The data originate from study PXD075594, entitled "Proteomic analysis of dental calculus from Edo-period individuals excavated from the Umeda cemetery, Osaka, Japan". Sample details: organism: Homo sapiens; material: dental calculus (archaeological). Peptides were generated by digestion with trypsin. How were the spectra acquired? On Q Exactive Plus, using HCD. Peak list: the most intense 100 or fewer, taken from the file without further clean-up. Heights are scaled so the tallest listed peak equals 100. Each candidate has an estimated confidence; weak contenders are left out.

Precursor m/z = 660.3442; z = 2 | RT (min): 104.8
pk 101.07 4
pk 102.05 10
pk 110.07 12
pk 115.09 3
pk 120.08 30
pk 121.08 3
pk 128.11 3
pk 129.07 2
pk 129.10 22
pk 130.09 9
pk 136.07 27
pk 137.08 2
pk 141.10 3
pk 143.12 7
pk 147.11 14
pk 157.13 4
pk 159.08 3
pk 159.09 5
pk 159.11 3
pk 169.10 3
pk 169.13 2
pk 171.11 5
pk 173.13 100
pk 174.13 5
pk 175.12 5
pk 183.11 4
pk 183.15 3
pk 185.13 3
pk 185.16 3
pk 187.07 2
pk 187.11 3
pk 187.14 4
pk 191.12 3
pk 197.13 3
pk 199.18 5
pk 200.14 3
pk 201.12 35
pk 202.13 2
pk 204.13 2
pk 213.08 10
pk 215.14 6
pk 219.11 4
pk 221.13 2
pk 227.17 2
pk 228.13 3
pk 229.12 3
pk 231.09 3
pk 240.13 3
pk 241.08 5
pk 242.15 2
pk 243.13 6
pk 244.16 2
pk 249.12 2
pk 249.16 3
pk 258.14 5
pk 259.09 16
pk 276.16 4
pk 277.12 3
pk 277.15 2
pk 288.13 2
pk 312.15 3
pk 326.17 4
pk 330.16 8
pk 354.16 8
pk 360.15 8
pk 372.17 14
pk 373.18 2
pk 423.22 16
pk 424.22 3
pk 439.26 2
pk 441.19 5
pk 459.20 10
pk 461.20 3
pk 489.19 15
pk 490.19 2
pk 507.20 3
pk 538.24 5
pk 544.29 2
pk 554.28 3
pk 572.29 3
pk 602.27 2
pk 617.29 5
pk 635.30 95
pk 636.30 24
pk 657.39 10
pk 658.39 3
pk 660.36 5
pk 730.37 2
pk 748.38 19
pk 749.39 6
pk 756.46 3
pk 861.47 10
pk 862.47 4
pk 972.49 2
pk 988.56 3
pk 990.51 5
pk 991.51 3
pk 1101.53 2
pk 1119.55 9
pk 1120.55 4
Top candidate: SIEELIPDFEK (fairly confident, 90%)
Theoretical neutral mass: 1318.6656 Da | Bond coverage: 9 of 10 | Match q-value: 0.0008 | Measured neutral mass: 1318.674 Da | Order not fixed by the main ion series: S1-I2
What each peak is: 147.11 is y1; 276.16 is y2; 423.22 is y3; 538.24 is y4; 635.30 is y5; 748.38 is y6; 861.47 is y7; 990.51 is y8; 1119.55 is y9; 201.12 is b2; 330.16 is b3; 459.20 is b4; 572.29 is b5; 129.10 is y1-H2O; 130.09 is y1-NH3; 258.14 is y2-H2O; 617.29 is y5-H2O; 730.37 is y6-H2O; 972.49 is y8-H2O; 183.11 is b2-H2O; 312.15 is b3-H2O; 441.19 is b4-H2O; 554.28 is b5-H2O; 173.13 is a2; 544.29 is a5; 199.18 is LI-CO internal; 213.08 is PD internal; 215.14 is IE-CO internal; 227.17 is LI internal; 241.08 is EE-H2O internal; 243.13 is IE internal; 249.12 is FE-CO internal; 259.09 is EE internal; 277.12 is FE internal; 326.17 is IPD internal; 354.16 is IEE-H2O internal; 360.15 is PDF internal; 372.17 is IEE internal; 439.26 is LIPD internal; 489.19 is PDFE internal; 102.05 is immonium E; 120.08 is immonium F; 121.08 is immonium F 13C; 174.13 is a2 13C; 202.13 is b2 13C; 373.18 is IEE internal 13C; 424.22 is y3 13C; 490.19 is PDFE internal 13C; 636.30 is y5 13C; 749.39 is y6 13C; 862.47 is y7 13C; 991.51 is y8 13C; 1120.55 is y9 13C